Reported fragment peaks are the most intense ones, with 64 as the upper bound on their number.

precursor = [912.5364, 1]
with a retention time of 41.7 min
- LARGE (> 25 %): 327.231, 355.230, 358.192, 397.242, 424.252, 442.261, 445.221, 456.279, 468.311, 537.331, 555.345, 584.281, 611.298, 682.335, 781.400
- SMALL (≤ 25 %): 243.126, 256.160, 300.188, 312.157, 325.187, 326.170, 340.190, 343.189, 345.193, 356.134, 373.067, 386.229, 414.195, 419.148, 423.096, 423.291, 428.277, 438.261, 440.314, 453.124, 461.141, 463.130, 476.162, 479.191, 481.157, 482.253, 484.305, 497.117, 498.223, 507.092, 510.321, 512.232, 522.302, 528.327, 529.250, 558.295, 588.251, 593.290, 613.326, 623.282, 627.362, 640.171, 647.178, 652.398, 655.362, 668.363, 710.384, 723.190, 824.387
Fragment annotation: y2-H2O+ = 243.13; b3+ = 256.16; internal VIS = 300.19; a4+ = 327.23; b4+ = 355.23; y3+ = 358.19; internal VISP = 397.24; a5+ = 440.31; y4+ = 445.22; b5+ = 468.31; b6-H2O+ = 537.33; b6+ = 555.35; y5+ = 558.30; b7+ = 652.40; y7-H2O+ = 710.38
Candidate: IAAVISPEL
Estimated confidence: high
Modified residues: none
Calculated monoisotopic mass: 911.5328 Da
Mass error: -4.0 ppm
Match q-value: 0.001
Protein: E3 ubiquitin-protein ligase RNF213 (RNF213, Q63HN8)

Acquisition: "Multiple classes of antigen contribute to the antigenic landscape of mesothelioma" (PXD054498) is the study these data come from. Origin (species): Homo sapiens. Conditions of this sample: material: pleural effusion cells; clinical group: epithelioid malignant pleural mesothelioma; extract: HLA class I peptides (W6/32 immunoprecipitation). Take into account that no protease digestion was applied to these peptides. The instrument in this experiment was Bruker Daltonics timsTOF series.